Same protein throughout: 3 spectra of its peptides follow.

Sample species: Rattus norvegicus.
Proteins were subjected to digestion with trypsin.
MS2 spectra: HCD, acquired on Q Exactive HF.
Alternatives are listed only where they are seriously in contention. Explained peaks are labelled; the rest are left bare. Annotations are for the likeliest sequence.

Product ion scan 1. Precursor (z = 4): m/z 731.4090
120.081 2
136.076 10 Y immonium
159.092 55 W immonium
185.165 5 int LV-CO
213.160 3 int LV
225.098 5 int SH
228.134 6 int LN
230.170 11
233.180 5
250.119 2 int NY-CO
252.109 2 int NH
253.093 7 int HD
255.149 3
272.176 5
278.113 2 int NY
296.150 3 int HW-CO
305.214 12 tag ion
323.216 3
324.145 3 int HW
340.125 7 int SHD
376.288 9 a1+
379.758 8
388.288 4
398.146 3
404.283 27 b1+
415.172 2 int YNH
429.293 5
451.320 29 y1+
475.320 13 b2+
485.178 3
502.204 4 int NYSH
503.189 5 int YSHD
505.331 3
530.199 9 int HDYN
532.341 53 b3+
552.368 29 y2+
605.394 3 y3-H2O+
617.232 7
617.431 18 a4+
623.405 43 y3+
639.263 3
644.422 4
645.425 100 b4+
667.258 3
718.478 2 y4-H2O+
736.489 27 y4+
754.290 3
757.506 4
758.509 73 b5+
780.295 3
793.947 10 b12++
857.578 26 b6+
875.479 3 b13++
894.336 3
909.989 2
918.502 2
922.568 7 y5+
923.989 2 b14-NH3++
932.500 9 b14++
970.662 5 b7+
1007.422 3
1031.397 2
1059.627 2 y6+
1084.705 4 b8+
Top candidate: (tmtpro)-VAGLLVLNYSHDYNHWLATK(tmtpro) (confidence 0.99)

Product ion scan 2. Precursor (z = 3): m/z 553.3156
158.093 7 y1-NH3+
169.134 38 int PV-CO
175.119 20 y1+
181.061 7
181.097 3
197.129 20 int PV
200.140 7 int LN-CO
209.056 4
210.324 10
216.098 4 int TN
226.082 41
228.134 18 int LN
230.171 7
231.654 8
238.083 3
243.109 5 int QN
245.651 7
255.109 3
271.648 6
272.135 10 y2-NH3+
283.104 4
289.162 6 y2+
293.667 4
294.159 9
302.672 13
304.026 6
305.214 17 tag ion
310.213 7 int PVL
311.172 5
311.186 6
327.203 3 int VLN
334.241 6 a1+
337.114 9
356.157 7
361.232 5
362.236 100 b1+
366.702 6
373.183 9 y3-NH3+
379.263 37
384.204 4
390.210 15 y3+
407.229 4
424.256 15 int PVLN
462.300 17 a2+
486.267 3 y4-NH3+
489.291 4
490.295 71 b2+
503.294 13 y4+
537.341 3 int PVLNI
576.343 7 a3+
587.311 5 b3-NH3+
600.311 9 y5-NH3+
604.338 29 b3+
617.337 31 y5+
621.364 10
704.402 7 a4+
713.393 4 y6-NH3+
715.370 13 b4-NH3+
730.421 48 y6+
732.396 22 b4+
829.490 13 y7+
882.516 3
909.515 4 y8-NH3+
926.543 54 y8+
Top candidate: (tmtpro)-GQNQPVLNITNR (confidence 0.99)

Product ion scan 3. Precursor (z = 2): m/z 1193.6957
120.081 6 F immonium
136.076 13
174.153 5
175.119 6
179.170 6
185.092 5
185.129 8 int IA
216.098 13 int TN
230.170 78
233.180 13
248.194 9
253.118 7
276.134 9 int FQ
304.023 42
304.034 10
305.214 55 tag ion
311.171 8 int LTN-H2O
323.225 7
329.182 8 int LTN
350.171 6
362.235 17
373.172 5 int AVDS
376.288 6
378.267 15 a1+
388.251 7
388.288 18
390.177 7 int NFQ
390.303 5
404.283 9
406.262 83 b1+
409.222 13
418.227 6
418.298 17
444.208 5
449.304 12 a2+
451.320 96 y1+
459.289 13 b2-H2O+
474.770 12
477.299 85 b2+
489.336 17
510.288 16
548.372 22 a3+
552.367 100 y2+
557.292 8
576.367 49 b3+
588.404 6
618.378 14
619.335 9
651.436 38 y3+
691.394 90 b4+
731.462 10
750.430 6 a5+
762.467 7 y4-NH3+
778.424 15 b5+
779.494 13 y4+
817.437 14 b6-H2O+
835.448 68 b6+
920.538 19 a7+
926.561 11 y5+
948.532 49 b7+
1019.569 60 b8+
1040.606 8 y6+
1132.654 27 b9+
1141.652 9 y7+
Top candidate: (tmtpro)-TAVDSGIALLTNFQVTK(tmtpro) (confidence 0.99)

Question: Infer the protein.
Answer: Carbamoyl-phosphate synthase [ammonia], mitochondrial (Cps1, P07756).

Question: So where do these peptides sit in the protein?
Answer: VAGLLVLNYSHDYNHWLATK (128-147), GQNQPVLNITNR (317-328), TAVDSGIALLTNFQVTK (1455-1471).

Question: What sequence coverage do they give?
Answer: 49 of 1500 amino acid residues (3%).